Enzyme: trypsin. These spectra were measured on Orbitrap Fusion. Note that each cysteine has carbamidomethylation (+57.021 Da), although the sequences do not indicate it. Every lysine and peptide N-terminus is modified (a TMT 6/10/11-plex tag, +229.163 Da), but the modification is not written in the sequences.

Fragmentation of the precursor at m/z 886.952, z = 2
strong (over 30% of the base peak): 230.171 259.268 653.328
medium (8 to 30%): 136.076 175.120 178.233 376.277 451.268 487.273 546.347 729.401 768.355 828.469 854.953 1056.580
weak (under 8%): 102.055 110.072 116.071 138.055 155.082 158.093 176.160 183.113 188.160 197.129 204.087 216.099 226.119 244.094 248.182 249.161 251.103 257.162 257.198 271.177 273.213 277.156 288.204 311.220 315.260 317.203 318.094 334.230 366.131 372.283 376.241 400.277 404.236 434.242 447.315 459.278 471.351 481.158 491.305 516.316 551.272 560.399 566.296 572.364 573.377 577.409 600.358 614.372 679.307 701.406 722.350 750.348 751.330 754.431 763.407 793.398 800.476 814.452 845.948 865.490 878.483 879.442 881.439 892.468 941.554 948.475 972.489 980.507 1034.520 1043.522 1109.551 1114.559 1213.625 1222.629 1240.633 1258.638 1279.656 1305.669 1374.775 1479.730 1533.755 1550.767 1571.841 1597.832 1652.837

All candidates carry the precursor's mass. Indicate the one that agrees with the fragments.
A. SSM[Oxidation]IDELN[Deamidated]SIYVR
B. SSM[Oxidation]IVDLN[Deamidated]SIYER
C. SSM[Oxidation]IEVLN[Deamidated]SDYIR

SSM[Oxidation]IEVLN[Deamidated]SDYIR, listed as C.

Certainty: very strong, 99%
Identified fragments: Imm-E 102.06, Imm-Y 136.08, y1-NH3 158.09, y1 175.12, tag ion 230.17, y2-NH3 271.18, y2 288.20, b1 317.20, N[Deamidated]SD internal 318.09, SDY internal 366.13, a2 376.24, b2 404.24, y3-NH3 434.24, y3 451.27, N[Deamidated]SDY internal 481.16, b3-CH4SO 487.27, b3 551.27, y4 566.30, b4-CH4SO 600.36, y5 653.33, b5-CH4SO 729.40, y6-H2O 750.35, y6-NH3 751.33, y6 768.36, b5 793.40, b6-CH4SO 828.47, precursor-CH4SO 2+ 854.95, y7 881.44, b6 892.47, b7-CH4SO 941.55, y8 980.51, b8-CH4SO 1056.58, y9 1109.55, y10 1222.63, b10-CH4SO 1258.64, y11-CH4SO 1305.67